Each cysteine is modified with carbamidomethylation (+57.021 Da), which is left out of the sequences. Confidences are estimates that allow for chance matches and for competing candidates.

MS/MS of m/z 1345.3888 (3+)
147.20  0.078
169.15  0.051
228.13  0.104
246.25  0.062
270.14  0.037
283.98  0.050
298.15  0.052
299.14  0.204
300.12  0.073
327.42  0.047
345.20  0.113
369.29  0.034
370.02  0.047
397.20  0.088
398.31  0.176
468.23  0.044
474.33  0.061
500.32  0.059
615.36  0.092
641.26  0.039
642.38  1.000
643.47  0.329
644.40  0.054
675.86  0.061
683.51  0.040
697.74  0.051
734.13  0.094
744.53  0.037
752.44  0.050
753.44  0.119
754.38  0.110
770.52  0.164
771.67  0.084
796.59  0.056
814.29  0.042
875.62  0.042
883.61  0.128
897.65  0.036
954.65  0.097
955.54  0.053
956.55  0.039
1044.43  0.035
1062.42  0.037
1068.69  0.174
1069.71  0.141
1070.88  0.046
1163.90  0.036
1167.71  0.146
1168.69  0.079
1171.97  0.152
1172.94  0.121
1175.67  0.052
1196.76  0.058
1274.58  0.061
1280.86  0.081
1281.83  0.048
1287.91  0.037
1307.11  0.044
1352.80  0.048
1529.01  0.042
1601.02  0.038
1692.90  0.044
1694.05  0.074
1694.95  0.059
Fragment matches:
- y1, 147.20
- b2, 228.13
- y2, 246.25
- b3, 299.14
- y3, 345.20
- b4, 398.31
- y4, 474.33
- y6, 642.38
- y6 iso1, 643.47
- b7, 683.51
- b14²⁺, 734.13
- y7-H2O, 752.44
- y7-NH3, 753.44
- y7, 770.52
- y7 iso1, 771.67
- b8, 796.59
- y8, 883.61
- y9, 954.65
- y9 iso1, 955.54
- y10, 1068.69
- y10 iso1, 1069.71
- y11, 1167.71
- y11 iso1, 1168.69
- y21²⁺, 1171.97
- y12, 1280.86
- y12 iso1, 1281.83
- y14, 1529.01
- b16, 1692.90
ID: VQAVVGELQGEKIDIIPWSEDQATFIVNALQPAEVVK (confidence 0.99)
PTMs: none | Formula: C183H293N45O57 | Calculated monoisotopic mass: 4033.1412 Da | Precursor error: +0.8 ppm | Intensity explained: 67% | Bond coverage: 19 of 36 | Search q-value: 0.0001 | Source protein: Transcription termination/antitermination protein NusA (nusA, A0A2N9AQV6) | Taxon: Methylorubrum extorquens

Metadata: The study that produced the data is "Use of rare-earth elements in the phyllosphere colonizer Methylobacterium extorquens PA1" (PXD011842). The sample was obtained from Methylorubrum extorquens PA1. Sample details: strain: PA1; material: bacterial cells. Enzyme used for proteolysis: trypsin. The fragmentation method was HCD, and the measurements were made on Orbitrap Fusion. Expect fragment mass errors of up to 0.5 m/z.